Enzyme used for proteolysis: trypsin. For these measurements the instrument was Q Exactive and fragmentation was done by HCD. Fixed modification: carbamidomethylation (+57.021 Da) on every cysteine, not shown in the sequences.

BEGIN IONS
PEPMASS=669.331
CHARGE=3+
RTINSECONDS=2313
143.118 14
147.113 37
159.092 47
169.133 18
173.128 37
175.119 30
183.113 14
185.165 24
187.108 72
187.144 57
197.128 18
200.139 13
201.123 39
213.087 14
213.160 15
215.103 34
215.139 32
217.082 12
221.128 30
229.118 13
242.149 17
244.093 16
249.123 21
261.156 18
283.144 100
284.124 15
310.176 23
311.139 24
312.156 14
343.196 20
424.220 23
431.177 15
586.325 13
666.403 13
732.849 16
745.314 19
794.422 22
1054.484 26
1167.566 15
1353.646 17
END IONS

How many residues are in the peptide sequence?
Residue count: 15.

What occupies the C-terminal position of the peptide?
The residue is lysine (K).

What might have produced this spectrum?
FYTLQWISDHEYLYK
Probability: 0.99
Close rivals: n/a

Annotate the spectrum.
147.113 y1
310.176 y2
586.325 y4
1054.484 y8
1167.566 y9
1353.646 y10
311.139 b2
732.849 y11-NH3 2+
283.144 a2
343.196 internal TLQ
159.092 immonium W

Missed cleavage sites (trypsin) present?
No.

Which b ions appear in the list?
b2.

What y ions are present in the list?
y1, y2, y4, y8, y9 and y10.

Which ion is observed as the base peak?
m/z 283.144 is labelled a2, which refers to the first 2 residues (FY), charge 1+, minus CO.